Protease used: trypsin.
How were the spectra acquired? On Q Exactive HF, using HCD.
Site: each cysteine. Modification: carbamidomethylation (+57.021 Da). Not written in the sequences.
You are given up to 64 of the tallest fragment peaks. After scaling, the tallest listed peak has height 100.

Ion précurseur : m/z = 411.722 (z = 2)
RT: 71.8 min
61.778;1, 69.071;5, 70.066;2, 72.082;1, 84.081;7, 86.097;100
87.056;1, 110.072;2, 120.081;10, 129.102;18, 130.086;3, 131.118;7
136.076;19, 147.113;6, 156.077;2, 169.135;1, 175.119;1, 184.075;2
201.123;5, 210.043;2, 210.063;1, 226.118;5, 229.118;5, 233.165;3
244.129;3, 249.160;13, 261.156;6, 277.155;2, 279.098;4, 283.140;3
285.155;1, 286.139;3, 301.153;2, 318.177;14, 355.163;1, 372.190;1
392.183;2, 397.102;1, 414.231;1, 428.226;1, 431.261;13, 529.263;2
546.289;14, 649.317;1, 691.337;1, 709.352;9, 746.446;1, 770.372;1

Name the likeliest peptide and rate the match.
IYDIGNK (99%)

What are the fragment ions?
84.08 [imm K-NH3]; 86.10 [imm L/I]; 87.06 [imm N]; 129.10 [y1-H2O+]; 130.09 [y1-NH3+]; 136.08 [imm Y]; 147.11 [y1+]; 201.12 [internal DI-CO]; 229.12 [internal DI]; 244.13 [y2-NH3+]; 249.16 [a2+]; 261.16 [y2+]; 277.16 [b2+]; 279.10 [internal YD]; 285.16 [internal IGN]; 286.14 [internal DIG]; 301.15 [y3-NH3+]; 318.18 [y3+]; 392.18 [b3+]; 414.23 [y4-NH3+]; 431.26 [y4+]; 529.26 [y5-NH3+]; 546.29 [y5+]; 691.34 [y6-H2O+]; 709.35 [y6+]

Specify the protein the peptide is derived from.
Aspartic protease 6 (asp-6, O01530, Caenorhabditis elegans), residues 373 to 379.

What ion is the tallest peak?
The annotation at m/z 86.097 is imm L/I, which stands for the immonium ion of leucine or isoleucine.

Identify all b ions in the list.
b2 and b3.

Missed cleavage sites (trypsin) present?
No missed sites.